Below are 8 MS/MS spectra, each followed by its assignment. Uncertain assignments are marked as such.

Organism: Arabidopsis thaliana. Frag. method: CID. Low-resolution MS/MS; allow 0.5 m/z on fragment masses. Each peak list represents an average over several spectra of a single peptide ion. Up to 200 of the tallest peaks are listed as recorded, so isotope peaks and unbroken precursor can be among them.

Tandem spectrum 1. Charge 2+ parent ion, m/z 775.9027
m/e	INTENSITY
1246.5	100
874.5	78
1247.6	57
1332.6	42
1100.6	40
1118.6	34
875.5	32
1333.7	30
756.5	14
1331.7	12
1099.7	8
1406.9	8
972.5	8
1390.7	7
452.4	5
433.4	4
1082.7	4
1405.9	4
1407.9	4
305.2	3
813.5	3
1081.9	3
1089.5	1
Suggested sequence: (+304.21)-EAGDYMEK(+304.21)
Posterior probability: 0.90
Could also be: none found
Explained intensity: 35%
Backbone bonds with an ion: 2 of 7
Stretches of unproven order: E1-D4, Y5-E7
Peak labels: 874.5 y4, 1100.6 b7, 875.5 y4 isotope, 1099.7 y7-H2O, 972.5 y5-NH3, 433.4 y1-H2O, 1082.7 b7-H2O

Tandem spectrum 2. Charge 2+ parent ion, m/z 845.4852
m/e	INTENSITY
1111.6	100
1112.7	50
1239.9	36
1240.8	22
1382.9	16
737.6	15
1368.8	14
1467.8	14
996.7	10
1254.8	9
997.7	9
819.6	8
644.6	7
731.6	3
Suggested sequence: (+304.21)-LVTSGAYDGAK(+304.21)
Posterior probability: 0.90
Could also be: none found
Explained intensity: 73%
Backbone bonds with an ion: 3 of 10
Stretches of unproven order: L1-Y7, G9-A10
Peak labels: 1111.6 b8, 1112.7 b8 isotope, 1239.9 b10, 1240.8 b10 isotope, 996.7 b7, 1254.8 y10-H2O

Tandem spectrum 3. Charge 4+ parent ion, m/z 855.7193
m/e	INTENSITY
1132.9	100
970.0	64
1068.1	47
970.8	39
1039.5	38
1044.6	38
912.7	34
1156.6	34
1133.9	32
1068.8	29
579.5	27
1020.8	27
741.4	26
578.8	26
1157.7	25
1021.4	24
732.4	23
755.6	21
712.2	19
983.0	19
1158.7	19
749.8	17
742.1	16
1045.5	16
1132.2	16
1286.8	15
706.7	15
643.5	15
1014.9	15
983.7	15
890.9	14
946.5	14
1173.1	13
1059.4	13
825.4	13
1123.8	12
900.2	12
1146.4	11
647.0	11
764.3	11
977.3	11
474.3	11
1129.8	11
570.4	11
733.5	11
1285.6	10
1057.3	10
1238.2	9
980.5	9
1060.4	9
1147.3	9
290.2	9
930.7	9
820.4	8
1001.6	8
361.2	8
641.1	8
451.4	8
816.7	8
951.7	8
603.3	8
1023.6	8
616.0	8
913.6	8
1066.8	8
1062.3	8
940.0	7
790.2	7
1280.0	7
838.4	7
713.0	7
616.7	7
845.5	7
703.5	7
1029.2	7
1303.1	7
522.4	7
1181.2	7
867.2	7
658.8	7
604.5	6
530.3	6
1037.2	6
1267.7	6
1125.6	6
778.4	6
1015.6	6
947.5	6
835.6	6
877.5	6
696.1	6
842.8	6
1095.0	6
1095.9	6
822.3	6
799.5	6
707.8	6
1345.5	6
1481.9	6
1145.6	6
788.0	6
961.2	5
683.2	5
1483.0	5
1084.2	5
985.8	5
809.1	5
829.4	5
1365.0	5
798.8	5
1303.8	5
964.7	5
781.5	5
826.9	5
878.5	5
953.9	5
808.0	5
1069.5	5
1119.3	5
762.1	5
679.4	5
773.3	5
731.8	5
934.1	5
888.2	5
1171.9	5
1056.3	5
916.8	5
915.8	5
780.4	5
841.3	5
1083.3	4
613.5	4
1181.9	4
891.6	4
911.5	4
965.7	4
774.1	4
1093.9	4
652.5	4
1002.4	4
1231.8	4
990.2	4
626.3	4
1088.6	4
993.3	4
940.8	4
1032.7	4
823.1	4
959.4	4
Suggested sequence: (+304.21)-VLSVLNEATC(+57.02)K(+304.21)DPVEPLTLEEIADR
Posterior probability: 0.99
Could also be: none found
Explained intensity: 33%
Backbone bonds with an ion: 16 of 24
Stretches of unproven order: V1-V4, E7-A8, K11-D12, P13-V14, P16-L17, D24-R25
Peak labels: 1132.9 b15²⁺, 970.0 b12²⁺, 1068.1 b14²⁺, 912.7 b11²⁺ or b6-H2O, 1156.6 y10, 741.4 y13²⁺, 578.8 y10²⁺, 1157.7 y10 isotope, 732.4 y6, 643.5 y11²⁺, 1014.9 y15²⁺, 946.5 y8, 1123.8 b15-H2O²⁺, 764.3 y17³⁺, 474.3 y4, 733.5 y6 isotope, 1285.6 y11, 290.2 y2, 930.7 b6, 361.2 y3, 816.7 b5, 603.3 y5, 845.5 y7, 703.5 b4, 947.5 y8 isotope, 1481.9 y13, 1483.0 y13 isotope, 1231.8 b9

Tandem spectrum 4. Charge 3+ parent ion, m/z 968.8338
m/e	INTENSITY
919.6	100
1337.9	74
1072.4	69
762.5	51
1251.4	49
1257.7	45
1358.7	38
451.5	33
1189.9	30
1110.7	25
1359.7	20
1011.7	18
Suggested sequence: (+304.21)-INC(+57.02)GVYVFTPEIFNAIGDVSTQR
Posterior probability: 0.60
Could also be: none found
Peak labels: 1072.4 b16²⁺, 762.5 y7, 1251.4 b20²⁺, 1257.7 b8, 1358.7 b9, 1110.7 b7, 1359.7 b9 isotope, 1011.7 b6

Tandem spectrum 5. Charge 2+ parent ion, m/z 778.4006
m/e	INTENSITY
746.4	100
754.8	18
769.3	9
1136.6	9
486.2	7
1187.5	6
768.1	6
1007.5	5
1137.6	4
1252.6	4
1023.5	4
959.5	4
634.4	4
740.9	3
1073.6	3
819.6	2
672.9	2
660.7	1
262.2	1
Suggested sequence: (+304.21)-DITGTVDEVM(+15.99)R
Posterior probability: 0.90
Could also be: none found
Explained intensity: 68%
Backbone bonds with an ion: 3 of 10
Stretches of unproven order: G4-R11
Peak labels: 746.4 y6-H2O, 769.3 parent-H2O²⁺, 1136.6 y10, 1137.6 y10 isotope, 1023.5 y9, 634.4 b3

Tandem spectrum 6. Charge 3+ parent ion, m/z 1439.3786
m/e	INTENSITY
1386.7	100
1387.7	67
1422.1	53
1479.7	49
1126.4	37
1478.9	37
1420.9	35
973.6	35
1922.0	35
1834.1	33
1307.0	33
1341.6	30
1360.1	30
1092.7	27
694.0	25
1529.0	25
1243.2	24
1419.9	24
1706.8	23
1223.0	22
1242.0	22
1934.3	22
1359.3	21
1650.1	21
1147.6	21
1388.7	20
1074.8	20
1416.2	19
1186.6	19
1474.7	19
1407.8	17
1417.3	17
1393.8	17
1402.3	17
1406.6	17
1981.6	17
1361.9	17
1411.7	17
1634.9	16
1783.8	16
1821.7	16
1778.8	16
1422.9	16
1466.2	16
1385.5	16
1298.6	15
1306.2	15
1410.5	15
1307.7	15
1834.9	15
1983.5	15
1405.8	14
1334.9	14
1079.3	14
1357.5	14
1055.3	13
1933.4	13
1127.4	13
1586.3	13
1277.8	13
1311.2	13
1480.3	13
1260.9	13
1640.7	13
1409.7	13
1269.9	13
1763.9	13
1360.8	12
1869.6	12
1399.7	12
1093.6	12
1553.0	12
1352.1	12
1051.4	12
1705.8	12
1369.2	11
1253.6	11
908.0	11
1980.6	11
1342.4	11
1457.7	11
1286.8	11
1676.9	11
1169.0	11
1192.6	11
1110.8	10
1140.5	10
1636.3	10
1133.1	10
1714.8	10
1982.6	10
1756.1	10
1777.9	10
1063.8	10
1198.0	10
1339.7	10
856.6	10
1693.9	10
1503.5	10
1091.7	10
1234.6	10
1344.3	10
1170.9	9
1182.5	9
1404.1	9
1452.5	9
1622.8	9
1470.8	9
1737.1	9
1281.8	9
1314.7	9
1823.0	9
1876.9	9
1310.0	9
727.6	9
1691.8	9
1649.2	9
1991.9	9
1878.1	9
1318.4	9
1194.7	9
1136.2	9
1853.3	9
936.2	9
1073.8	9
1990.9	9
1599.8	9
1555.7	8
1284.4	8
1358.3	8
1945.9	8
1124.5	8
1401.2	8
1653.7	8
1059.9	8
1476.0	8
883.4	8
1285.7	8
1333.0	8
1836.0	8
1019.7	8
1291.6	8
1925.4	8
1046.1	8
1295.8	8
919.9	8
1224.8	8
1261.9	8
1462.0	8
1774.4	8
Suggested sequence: (+304.21)-GISLSEQQLVDC(+57.02)AGAFNNYGC(+57.02)NGGLPSQAFEYIK(+304.21)
Posterior probability: 0.90
Could also be: none found
Explained intensity: 27%
Backbone bonds with an ion: 18 of 33
Stretches of unproven order: G1-S5, E6-Q7, F16-Y19, G20-N22, G23-L25, P26-Q28, A29-F30
Peak labels: 1386.7 y9, 1387.7 y9 isotope, 1422.1 y23²⁺, 1479.7 y24²⁺, 1834.1 b15, 1341.6 y22²⁺, 1529.0 y25²⁺, 1242.0 y19²⁺, 1147.6 b8, 1074.8 y6, 1186.6 b19²⁺, 1474.7 b11, 1634.9 b12, 1306.2 y21²⁺, 1834.9 b15 isotope, 1933.4 b33²⁺, 1277.8 y20²⁺, 1352.1 b22²⁺, 1705.8 b13, 1777.9 y29²⁺, 856.6 y4, 1876.9 b32²⁺, 727.6 y3, 1649.2 y27²⁺, 1019.7 b7

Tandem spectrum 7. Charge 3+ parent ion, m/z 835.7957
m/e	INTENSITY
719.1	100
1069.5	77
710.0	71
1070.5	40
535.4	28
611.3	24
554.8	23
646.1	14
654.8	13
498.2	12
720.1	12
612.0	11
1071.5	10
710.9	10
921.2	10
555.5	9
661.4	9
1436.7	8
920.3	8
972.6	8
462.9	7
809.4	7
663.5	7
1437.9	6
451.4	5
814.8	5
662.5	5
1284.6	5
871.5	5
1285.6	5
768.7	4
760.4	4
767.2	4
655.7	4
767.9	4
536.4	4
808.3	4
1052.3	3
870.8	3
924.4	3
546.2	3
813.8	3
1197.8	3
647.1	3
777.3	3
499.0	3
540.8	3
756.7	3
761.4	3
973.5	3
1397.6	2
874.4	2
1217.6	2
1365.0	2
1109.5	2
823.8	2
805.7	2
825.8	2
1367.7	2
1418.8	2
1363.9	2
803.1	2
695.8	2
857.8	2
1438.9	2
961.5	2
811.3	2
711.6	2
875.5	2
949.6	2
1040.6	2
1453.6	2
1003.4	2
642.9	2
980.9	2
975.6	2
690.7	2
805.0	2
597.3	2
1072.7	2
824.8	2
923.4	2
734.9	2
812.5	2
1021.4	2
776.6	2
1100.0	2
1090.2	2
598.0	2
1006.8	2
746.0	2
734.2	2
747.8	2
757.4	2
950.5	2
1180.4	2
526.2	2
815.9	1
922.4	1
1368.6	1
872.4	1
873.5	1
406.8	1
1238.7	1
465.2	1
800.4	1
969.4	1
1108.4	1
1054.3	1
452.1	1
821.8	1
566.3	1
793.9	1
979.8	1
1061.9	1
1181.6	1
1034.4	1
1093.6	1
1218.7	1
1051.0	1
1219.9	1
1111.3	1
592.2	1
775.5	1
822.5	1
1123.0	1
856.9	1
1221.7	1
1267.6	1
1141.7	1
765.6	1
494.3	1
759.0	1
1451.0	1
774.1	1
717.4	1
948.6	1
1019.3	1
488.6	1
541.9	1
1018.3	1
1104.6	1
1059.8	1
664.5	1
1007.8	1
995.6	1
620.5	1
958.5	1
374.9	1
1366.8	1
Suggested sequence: (+304.21)-GGGPTHLAILSQPPDTINGSLR
Posterior probability: 0.99
Could also be: none found
Explained intensity: 58%
Backbone bonds with an ion: 9 of 21
Stretches of unproven order: G1-H6, L7-A8, P14-D15, T16-I17, N18-R22
Peak labels: 719.1 b12²⁺, 1069.5 y10, 710.0 b12-H2O²⁺, 1070.5 y10 isotope, 535.4 y10²⁺, 611.3 b10²⁺ or y17³⁺, 554.8 b9²⁺, 646.1 b11-H2O²⁺, 654.8 b11²⁺, 498.2 b8²⁺, 1436.7 b12, 972.6 y9, 1284.6 y12, 1285.6 y12 isotope, 760.4 y7, 546.2 y5, 1197.8 y11, 761.4 y7 isotope, 973.5 y9 isotope, 1397.6 y13, 1418.8 b12-H2O, 811.3 b6

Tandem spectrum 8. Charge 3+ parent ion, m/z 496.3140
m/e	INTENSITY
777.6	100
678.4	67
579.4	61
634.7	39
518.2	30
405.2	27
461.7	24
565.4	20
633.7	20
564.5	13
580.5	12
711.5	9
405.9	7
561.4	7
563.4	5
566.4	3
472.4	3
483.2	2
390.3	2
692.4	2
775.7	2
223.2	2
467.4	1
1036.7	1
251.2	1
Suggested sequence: (+304.21)-FLIVMQK(+304.21)
Posterior probability: 0.99
Could also be: none found
Explained intensity: 77%
Backbone bonds with an ion: 6 of 6
Stretches of unproven order: none
Peak labels: 777.6 b4, 678.4 b3, 579.4 y2, 518.2 y6²⁺, 405.2 y4²⁺, 461.7 y5²⁺, 565.4 b2, 580.5 y2 isotope, 561.4 y2-H2O, 566.4 b2 isotope, 692.4 y3-H2O, 1036.7 b6